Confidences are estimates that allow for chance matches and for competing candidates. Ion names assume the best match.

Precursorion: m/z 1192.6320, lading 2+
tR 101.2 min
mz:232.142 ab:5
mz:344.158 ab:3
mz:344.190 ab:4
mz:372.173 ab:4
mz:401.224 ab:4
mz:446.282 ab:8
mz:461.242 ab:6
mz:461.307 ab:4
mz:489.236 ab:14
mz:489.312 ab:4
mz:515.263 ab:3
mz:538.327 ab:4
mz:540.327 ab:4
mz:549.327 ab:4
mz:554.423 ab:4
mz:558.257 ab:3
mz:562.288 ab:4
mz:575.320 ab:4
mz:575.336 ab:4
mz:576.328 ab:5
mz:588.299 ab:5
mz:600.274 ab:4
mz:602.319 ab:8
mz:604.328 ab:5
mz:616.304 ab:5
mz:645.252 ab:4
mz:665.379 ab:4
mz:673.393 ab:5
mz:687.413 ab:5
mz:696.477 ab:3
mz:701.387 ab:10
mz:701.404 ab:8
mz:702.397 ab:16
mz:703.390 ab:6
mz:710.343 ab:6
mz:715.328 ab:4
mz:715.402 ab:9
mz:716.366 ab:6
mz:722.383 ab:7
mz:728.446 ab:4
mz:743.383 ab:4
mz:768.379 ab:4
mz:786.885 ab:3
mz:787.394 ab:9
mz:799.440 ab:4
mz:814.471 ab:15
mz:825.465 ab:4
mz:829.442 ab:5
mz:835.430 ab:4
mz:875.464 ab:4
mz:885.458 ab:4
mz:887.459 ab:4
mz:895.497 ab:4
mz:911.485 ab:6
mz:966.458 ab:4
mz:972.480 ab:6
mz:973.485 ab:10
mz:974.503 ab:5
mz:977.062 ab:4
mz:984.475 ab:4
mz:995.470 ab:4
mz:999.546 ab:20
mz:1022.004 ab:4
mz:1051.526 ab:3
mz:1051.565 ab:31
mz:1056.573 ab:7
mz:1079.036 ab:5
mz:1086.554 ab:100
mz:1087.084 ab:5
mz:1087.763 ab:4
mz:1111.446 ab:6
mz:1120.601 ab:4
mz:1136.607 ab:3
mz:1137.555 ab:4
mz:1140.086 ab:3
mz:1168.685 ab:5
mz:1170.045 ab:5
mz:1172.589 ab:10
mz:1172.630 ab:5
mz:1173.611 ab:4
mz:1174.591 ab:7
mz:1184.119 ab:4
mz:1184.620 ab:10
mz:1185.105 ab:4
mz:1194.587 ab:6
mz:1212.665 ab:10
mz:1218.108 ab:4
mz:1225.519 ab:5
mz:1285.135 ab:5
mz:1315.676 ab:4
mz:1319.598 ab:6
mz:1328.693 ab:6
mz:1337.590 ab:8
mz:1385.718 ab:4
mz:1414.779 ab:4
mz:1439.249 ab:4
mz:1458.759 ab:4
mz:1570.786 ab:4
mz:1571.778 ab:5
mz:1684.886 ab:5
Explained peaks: 446.28 [y3+], 575.32 [y4+], 722.38 [y5+], 885.46 [y6+], 972.48 [y7+], 1172.59 [y9+], 1328.69 [y11+], 1385.72 [y12+], 1570.79 [y14+], 1086.55 [y19++], 538.33 [b5+], 701.39 [b6+], 814.47 [b7+], 999.55 [b9+], 1056.57 [b10+], 1212.67 [b12+], 911.49 [b8-NH3+], 673.39 [a6+], 1184.12 [p-NH3++], 489.24 [int(PDLY)], 602.32 [int(PDLYL)], 716.37 [int(PDLYLN)], 1184.62 [p-NH3++ iso1], 1571.78 [y14+ iso1]
Ranking:
#1 VIPDLYLNAGGVTVSYFEWLK 99%
Modifications: none | Calculated mass: 2383.2464 Da | Precursor mass error: +1.3 ppm | Share of listed intensity explained: 42% | Neutral mass: 2383.249 Da

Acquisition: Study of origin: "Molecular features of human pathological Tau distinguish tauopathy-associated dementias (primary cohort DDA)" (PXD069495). Species of origin: Homo sapiens. Conditions of this sample: material: cerebral cortex; clinical group: chronic traumatic encephalopathy; extract: sarkosyl-insoluble fraction. For digestion, trypsin was used. What were the spectra measured on? timsTOF Pro.